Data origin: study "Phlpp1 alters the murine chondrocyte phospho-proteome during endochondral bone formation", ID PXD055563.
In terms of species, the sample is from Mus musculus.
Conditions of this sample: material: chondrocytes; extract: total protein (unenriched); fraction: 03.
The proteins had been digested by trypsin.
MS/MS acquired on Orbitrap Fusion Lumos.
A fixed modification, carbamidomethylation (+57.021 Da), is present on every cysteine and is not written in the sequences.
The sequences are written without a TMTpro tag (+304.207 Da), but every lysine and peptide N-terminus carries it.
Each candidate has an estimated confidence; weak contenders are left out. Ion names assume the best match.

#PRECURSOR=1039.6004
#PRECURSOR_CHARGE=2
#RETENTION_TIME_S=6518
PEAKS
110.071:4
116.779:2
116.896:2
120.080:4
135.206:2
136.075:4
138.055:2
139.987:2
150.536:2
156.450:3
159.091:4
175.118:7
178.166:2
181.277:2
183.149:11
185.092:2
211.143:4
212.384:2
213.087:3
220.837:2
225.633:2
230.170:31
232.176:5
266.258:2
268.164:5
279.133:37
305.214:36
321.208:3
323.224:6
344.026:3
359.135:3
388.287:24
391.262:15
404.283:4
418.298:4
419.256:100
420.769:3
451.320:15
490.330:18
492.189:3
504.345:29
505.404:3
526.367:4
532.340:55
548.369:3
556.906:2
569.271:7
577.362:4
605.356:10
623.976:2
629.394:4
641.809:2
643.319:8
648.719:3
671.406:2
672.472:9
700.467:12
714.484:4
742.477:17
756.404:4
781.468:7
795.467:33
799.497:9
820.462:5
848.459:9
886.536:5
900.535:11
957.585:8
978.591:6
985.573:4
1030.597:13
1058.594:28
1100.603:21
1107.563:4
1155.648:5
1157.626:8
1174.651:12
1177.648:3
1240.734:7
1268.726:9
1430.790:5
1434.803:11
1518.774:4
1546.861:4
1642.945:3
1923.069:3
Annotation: 279.133 [y2]; 978.591 [y6]; 1546.861 [y11]; 419.256 [b1]; 532.340 [b2]; 629.394 [b3]; 742.477 [b4]; 799.497 [b5]; 985.573 [b6]; 1100.603 [b7]; 1157.626 [b8]; 795.467 [b9²⁺]; 900.535 [b11²⁺]; 391.262 [a1]; 504.345 [a2]; 714.484 [a4]; 957.585 [a6]; 1030.597 [parent-H2O²⁺]; 183.149 [internal-LP-CO]; 211.143 [internal-LP]; 268.164 [internal-PLG]; 359.135 [internal-GWD]; 490.330 [internal-GK]; 569.271 [internal-PLGWD]; 605.356 [internal-DGK]; 700.467 [internal-GKPI]; 136.075 [imm(Y)]; 159.091 [imm(W)]; 305.214 [tag ion]
Sequences that fit:
- NLPLGWDGKPIPY	very high, 99%
Calculated monoisotopic mass: 2077.1857 Da | Bond coverage: 10 of 12 | Protein: Splicing factor 3A subunit 3 (Sf3a3, Q9D554) | Taxon: Mus musculus | Residues whose order the peaks leave open: P10-I11, P12-Y13